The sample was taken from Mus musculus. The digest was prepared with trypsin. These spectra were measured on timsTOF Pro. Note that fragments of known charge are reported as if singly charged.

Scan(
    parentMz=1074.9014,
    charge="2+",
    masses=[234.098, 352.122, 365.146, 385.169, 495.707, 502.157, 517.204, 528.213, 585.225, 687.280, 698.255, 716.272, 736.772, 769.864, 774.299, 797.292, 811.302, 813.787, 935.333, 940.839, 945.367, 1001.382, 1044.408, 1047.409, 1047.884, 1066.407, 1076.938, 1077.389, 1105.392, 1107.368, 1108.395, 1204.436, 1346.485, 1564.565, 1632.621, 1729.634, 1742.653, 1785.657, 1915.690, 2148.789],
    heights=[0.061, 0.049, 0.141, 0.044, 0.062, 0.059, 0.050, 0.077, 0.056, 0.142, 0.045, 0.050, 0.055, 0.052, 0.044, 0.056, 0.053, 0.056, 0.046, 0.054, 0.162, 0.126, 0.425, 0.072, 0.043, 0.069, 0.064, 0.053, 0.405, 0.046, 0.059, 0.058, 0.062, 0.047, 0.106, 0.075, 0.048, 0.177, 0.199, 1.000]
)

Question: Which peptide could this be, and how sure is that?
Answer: GKDPC(+57.02)EEEC(+57.02)PGSSMGYMSQ
P(correct): 0.99

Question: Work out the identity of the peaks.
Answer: 2148.79 is p, 1044.41 is y10, 1105.39 is b9, 1915.69 is b17, 945.37 is b8, 687.28 is b6, 365.15 is y3, 528.21 is y4, 1066.41 is p-NH3++, 1346.49 is b12, 502.16 is internal DPC(+57.02)E, 1204.44 is y11, 585.23 is y5, 1077.39 is a9, 811.30 is b15++, 716.27 is y6, 517.20 is internal PGSSMG, 1564.57 is b14, 698.26 is y6-H2O

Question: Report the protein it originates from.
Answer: A-kinase anchor protein 4 (Akap4, Q60662), residues 564 to 582; the same sequence is also encoded elsewhere (other genes: 1).

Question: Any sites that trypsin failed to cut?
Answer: 1; cleavage was missed after K2.

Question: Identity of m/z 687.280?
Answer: The signal at m/z 687.280 corresponds to b6, namely the first 6 residues (GKDPCE), charge 1+.

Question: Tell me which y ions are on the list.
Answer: y3, y4, y5, y6, y10 and y11.